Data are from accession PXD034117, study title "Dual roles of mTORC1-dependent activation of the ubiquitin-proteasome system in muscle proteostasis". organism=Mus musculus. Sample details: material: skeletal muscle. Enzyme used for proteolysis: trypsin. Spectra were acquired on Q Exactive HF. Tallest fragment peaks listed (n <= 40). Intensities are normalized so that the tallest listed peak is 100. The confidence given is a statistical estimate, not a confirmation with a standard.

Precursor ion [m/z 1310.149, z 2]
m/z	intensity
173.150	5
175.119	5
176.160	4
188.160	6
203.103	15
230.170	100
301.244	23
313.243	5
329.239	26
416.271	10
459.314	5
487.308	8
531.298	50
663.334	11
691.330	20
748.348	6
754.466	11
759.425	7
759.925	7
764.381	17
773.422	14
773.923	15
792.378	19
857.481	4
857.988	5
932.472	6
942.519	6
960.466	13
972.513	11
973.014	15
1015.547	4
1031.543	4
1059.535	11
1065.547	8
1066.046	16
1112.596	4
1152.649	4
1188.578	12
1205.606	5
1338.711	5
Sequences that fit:
  (tmt)-VSDC(cam)TPAVEK(tmt)PVSDADASEPS (confident, 99%)
Elemental formula: C104[13C]8H181N25[15N]2O42S; Bond coverage: 12 of 20; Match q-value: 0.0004; Protein: Golgi reassembly-stacking protein 2 (Gorasp2, Q99JX3); Protein's organism: Mus musculus; Order not fixed by the main ion series: P6-A7, P11-D14, A15-D16, A17-E19, P20-S21
Annotation: y2 at 203.103, whole tag at 230.170, a1 at 301.244, b1 at 329.239, b2 at 416.271, internal-EK(tmt)-CO at 459.314, internal-EK(tmt) at 487.308, b3 at 531.298, a4 at 663.334, b4 at 691.330, internal-PAVEK(tmt) at 754.466, a5 at 764.381, b10 2+ at 773.422, b10 2+ 13C at 773.923, b5 at 792.378, a7 at 932.472, b7 at 960.466, b14 2+ at 972.513, b14 2+ 13C at 973.014, a8 at 1031.543, b8 at 1059.535, b16 2+ at 1065.547, b16 2+ 13C at 1066.046, b9 at 1188.578